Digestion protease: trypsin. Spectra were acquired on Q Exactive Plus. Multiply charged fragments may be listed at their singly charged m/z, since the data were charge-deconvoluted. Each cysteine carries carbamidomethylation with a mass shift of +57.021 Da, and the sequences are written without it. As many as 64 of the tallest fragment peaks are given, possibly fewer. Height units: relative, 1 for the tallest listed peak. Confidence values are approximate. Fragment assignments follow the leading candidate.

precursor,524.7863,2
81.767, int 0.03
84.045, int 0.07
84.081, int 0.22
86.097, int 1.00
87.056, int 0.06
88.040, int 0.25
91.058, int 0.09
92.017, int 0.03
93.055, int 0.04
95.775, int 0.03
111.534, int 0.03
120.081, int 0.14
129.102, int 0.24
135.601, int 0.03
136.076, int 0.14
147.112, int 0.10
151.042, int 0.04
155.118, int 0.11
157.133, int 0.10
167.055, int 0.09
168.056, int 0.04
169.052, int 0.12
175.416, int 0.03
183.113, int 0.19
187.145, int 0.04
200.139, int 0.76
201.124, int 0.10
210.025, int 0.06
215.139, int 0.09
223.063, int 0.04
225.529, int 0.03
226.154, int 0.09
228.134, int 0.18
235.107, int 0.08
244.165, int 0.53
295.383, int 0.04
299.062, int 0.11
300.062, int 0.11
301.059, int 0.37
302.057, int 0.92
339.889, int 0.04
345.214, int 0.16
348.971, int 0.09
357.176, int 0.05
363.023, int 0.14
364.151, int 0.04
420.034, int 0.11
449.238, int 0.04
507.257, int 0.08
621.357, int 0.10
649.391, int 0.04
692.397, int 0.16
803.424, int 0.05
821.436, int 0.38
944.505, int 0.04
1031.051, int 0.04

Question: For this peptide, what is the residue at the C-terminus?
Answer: Lysine (K)

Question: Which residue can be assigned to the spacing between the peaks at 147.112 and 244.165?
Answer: They sit 97.053 apart, and that matches proline (P) (residue mass 97.053).

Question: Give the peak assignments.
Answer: y1 +K (147.112) | y2 +P (244.165) | y3 +T (345.214) | y5 +YL (621.357) | y6 +A (692.397) | y7 +E (821.436) | b2 +NL (228.134) | b3 +E (357.176) | y1-H2O (129.102) | y2-H2O (226.154) | y7-H2O (803.424) | a1 (87.056) | a2 (200.139) | internal LT-CO (187.145) | internal LT (215.139) | internal AY (235.107) | internal EAY (364.151) | internal AYLT (449.238) | Imm-E-H2O (84.045) | Imm-K-NH3 (84.081) | Imm-L/I (86.097) | Imm-Y (136.076)

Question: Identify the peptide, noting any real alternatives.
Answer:
#1 NLEAYLTPK (high)

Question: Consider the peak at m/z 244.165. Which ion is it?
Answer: The peak at m/z 244.165 is the ion y2, which here means the last 2 residues (PK), charge 1+.